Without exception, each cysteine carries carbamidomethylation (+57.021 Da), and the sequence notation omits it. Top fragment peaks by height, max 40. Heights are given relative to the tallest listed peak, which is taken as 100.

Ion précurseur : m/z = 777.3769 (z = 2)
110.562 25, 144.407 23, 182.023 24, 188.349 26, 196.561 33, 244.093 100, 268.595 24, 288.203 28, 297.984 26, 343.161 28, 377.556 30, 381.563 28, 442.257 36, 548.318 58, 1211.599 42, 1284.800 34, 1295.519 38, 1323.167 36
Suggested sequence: DQVTSASSTEPYIR
Match confidence: 0.90
Precursor error: +1.5 ppm | Bonds covered: 4 of 13 | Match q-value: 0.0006 | Species: Sparus aurata | Measured neutral mass: 1552.739 Da
Explained peaks: 288.203 = y2, 548.318 = y4, 1211.599 = y11, 244.093 = b2, 343.161 = b3

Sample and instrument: Organism of origin: Sparus aurata. For digestion, trypsin was used. The measurements were made on Q Exactive.